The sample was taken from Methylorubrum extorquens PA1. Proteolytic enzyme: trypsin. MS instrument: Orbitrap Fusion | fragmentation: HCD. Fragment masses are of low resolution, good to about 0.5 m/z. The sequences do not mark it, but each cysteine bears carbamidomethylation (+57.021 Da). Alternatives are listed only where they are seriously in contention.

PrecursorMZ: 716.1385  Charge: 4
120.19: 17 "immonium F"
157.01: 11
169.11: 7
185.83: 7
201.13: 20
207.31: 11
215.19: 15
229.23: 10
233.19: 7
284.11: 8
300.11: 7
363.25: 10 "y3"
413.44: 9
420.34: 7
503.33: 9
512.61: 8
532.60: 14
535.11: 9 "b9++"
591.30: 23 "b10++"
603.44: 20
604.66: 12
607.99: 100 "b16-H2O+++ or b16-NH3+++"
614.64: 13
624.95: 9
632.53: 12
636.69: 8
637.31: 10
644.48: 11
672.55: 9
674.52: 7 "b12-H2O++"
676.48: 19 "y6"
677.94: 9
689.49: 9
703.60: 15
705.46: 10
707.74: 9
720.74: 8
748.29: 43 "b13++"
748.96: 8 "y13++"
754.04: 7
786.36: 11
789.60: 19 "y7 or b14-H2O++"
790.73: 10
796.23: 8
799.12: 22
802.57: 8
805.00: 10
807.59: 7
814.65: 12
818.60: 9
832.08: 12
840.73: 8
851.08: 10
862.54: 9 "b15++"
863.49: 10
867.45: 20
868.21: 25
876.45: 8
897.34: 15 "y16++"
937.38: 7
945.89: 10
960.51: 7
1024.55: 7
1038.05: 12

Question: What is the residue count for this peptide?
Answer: A total of 25 residues.

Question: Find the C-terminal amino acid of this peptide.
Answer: The residue is lysine (K).

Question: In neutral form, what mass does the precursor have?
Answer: (m/z − 1.00728) × 4 = 2860.525 Da.

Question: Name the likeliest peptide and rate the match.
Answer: IARVEELTRIPSETQDSFITVLSEK [0.99]

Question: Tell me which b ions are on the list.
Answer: b9, b10, b13 and b15.

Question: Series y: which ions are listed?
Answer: y3, y6, y13 and y16.

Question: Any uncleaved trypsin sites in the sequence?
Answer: Cleavage was missed after R3 and R9, for a total of 2.

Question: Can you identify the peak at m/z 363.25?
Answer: m/z 363.25 is due to y3, that is, the last 3 residues (SEK), charge 1+.